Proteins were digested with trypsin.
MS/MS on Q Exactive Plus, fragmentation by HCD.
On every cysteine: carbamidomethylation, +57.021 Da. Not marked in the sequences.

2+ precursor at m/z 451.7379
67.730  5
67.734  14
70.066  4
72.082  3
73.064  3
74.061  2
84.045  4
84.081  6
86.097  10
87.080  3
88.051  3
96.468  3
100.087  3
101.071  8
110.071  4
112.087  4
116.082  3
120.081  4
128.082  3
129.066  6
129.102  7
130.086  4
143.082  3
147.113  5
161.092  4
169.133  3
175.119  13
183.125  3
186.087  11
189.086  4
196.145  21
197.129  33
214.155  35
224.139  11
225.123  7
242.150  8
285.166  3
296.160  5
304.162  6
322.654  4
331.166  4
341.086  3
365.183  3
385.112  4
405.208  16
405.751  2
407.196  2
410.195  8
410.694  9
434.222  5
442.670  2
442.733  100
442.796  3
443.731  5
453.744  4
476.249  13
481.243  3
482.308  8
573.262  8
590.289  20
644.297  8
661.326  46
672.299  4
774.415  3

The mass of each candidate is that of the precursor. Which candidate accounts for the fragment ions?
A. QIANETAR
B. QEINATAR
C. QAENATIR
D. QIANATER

Answer: D
Matched fragment ions of the b and y series: 7 for A, 2 for B, 2 for C and 9 for D.

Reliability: very high, 99%
Fragment matches:
  175.119 y1
  304.162 y2
  405.208 y3
  476.249 y4
  590.289 y5
  661.326 y6
  331.166 y6 2+
  774.415 y7
  242.150 b2
  573.262 y5-NH3
  644.297 y6-NH3
  322.654 y6-NH3 2+
  224.139 b2-H2O
  225.123 b2-NH3
  296.160 b3-NH3
  481.243 b5-NH3
  101.071 a1
  214.155 a2
  442.733 prec-H2O 2+
  186.087 int. AN
  74.061 imm(T)
  84.045 imm(E-H2O)
  86.097 imm(L/I)
  112.087 imm(R-NH3)